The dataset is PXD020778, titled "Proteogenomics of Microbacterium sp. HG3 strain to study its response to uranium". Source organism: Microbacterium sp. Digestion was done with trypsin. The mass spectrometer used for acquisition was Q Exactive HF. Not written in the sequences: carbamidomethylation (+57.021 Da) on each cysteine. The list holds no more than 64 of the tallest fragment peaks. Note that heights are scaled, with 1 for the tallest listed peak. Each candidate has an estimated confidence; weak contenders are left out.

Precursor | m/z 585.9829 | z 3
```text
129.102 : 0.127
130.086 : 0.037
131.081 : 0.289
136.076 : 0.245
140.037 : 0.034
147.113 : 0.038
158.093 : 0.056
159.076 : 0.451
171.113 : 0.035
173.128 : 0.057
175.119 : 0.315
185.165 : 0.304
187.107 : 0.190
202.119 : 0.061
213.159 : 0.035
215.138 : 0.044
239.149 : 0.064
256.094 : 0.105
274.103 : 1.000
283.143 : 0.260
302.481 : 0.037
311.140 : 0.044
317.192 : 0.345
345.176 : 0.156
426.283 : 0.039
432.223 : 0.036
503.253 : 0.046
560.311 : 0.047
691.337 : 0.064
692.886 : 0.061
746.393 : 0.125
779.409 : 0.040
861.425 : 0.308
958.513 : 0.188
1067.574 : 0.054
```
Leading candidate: TGDVGLVRPAVSTADAAR
Assignment confidence: secure
PTMs: none | Monoisotopic mass: 1754.9275 Da | Mass error: -0.4 ppm | Explained intensity: 71% | Residues the ladder does not order: T1-G2, V4-R8, A10-V11, S12-T13
Interpreted peaks: 131.08: a2; 158.09: y1-NH3; 159.08: b2; 171.11: GL internal; 175.12: y1; 185.17: LV-CO internal; 187.11: VS internal; 213.16: LV internal; 256.09: b3-H2O; 274.10: b3; 317.19: y3; 426.28: GLVR internal; 432.22: y4; 503.25: y5; 691.34: y7; 861.43: y9; 958.51: y10